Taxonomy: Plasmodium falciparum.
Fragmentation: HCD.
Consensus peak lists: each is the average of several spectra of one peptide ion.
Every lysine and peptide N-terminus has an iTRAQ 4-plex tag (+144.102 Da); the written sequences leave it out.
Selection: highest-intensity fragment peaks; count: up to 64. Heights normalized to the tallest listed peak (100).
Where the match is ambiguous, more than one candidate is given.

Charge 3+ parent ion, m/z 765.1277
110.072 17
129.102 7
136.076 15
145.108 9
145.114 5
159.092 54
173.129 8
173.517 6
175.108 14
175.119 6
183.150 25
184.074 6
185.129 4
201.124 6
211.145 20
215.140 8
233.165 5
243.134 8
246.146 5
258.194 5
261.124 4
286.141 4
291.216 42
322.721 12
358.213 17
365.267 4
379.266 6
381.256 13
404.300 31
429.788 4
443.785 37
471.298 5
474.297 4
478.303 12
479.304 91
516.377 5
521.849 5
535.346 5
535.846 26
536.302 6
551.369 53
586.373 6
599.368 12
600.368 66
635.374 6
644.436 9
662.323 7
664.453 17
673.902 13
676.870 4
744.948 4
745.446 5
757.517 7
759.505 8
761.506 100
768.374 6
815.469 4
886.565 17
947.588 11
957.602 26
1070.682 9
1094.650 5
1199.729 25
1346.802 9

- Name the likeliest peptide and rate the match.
  KVQLEALEFWPIFIK
Assignment confidence: almost certain
Competing matches: -

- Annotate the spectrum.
  145.108 intact tag; 159.092 imm. W; 183.150 internal PI-CO; 185.129 internal AL; 211.145 internal PI; 215.140 internal LE-CO; 243.134 internal LE; 291.216 y1; 322.721 b3++; 358.213 internal PIF; 379.266 b4++; 381.256 y5++; 404.300 y2; 443.785 b5++; 471.298 internal PIFI; 474.297 y6++; 479.304 b6++; 516.377 b2; 535.846 b7++; 551.369 y3; 600.368 b8++; 644.436 b3; 664.453 y4; 673.902 b9++; 757.517 b4; 761.506 y5; 815.469 b11++; 886.565 b5; 947.588 y6; 957.602 b6; 1070.682 b7; 1094.650 y7; 1199.729 b8; 1346.802 b9

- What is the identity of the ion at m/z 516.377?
  At m/z 516.377: b2, corresponding to the first 2 residues (KV), charge 1+.

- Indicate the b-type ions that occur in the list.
  b2, b3, b4, b5, b6, b7, b8, b9 and b11.

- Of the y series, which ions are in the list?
  y1, y2, y3, y4, y5, y6 and y7.